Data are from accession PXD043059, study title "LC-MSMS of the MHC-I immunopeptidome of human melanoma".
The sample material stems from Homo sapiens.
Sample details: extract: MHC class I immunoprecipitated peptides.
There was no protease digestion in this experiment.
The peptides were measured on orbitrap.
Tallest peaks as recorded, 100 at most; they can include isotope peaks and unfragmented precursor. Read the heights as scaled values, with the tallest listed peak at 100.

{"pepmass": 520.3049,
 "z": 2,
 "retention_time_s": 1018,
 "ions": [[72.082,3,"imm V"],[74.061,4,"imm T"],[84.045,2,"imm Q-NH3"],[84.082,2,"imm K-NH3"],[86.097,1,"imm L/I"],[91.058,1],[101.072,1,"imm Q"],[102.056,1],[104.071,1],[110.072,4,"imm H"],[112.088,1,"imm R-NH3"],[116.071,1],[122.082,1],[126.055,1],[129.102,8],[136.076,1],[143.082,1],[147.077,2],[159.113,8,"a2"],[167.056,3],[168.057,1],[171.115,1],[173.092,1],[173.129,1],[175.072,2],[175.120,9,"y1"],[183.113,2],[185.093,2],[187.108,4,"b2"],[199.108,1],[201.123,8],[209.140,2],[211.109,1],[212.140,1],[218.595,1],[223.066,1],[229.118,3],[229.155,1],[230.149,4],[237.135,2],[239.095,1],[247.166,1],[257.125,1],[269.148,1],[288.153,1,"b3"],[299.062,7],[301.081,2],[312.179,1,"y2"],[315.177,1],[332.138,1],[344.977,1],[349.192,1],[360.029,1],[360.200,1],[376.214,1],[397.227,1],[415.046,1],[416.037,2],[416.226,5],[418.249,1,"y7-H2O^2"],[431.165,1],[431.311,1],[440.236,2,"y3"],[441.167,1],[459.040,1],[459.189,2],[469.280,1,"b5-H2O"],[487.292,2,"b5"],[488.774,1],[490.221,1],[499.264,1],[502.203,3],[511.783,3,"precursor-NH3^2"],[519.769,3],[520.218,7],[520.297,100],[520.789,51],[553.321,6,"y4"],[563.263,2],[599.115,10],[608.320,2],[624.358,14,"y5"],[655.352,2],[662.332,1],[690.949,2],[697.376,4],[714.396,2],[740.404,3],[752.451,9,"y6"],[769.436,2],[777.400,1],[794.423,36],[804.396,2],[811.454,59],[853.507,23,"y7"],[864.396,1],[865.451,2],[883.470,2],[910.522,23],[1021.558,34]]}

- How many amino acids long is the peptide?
  It contains 9 residues.

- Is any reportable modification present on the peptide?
  No.

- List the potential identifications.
  SVTKALQHR - very high

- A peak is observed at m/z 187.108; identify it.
  That's b2 at m/z 187.108, in other words the first 2 residues (SV), charge 1+.

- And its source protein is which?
  5'-AMP-activated protein kinase subunit gamma-1 (PRKAG1, P54619), residues 261 to 269.

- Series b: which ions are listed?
  b2, b3 and b5.

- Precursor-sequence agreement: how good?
  Referenced to the computed m/z of 520.3040, the error is +1.7 ppm.